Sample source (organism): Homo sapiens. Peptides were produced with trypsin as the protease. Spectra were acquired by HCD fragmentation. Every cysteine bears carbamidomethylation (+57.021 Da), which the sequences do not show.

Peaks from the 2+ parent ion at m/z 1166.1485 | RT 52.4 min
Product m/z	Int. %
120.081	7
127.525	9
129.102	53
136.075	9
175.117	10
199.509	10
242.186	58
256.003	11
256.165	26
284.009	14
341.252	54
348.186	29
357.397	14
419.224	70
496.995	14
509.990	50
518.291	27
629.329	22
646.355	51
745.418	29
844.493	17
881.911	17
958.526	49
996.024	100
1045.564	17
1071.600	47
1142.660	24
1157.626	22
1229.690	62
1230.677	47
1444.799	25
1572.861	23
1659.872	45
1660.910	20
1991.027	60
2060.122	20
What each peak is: 348.186 (y4) | 419.224 (y5 +A) | 518.291 (y6 +V) | 646.355 (y7 +Q) | 745.418 (y8 +V) | 844.493 (y9 +V) | 958.526 (y10 +N) | 1071.600 (y11 +L) | 1142.660 (y12 +A) | 1229.690 (y13 +S) | 1572.861 (y16 +ETL) | 1659.872 (y17 +S) | 1991.027 (y20 +PSF) | 996.024 (y20++) | 1045.564 (y21++ +V) | 242.186 (b2 +IK) | 341.252 (b3 +V) | 129.102 (y1-H2O) | 629.329 (y7-NH3) | 1157.626 (precursor-NH3++) | 120.081 (F immonium)
Best match: IKVPSFSETLSALNVVQVAGGSK, 99%
Mods: none
Calculated monoisotopic mass: 2330.2846 Da
Precursor mass error: -0.9 ppm
Backbone bonds with an ion: 14 of 22
From protein: E3 ubiquitin-protein ligase HERC2 (HERC2, O95714)
Position in protein: 2980-3002
Organism: Homo sapiens
Precursor neutral mass: 2330.282 Da
Order taken from the database: I1-K2, P4-F6, E8-L10, G20-K23